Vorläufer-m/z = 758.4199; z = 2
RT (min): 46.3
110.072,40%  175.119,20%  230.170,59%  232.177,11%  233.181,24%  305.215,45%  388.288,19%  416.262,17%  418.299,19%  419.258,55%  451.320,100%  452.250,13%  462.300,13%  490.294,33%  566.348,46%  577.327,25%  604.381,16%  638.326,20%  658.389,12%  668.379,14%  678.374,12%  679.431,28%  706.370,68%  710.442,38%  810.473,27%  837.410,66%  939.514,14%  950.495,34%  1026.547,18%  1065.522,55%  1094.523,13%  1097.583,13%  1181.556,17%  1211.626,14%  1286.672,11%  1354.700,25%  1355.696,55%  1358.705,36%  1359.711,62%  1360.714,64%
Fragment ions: {"y1 +K[TMTpro]": 451.320, "y2 +D": 566.348, "y3 +I": 679.431, "y4 +M": 810.473, "y5 +E": 939.514, "y6 +S": 1026.547, "y7 +A": 1097.583, "b1 +[TMTpro]-N": 419.258, "b2 +A": 490.294, "b3 +S": 577.327, "b4 +E": 706.370, "b5 +M": 837.410, "b6 +I": 950.495, "b7 +D": 1065.522, "a2": 462.300, "a4": 678.374, "intact tag": 305.215}
Peptide call: [TMTpro]-NASEMIDK[TMTpro] (confidence 0.99)
Monoisotopic mass: 1514.8260 Da | Precursor mass error: -0.5 ppm | Matched intensity: 51% | Cleavages seen: 7 of 7 | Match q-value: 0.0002 | Protein match: ATP synthase F(1) complex subunit gamma, mitochondrial (ATP5F1C, P36542) | Location: 263-270 | Taxon: Homo sapiens | Neutral mass: 1514.825 Da | Order taken from the database: none

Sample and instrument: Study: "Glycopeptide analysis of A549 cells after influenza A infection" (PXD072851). Sample conditions: organism: Homo sapiens; influenza A virus; strain: A549; material: cells; fraction: F14. Protease for the digest: trypsin. For these spectra the fragmentation method was HCD.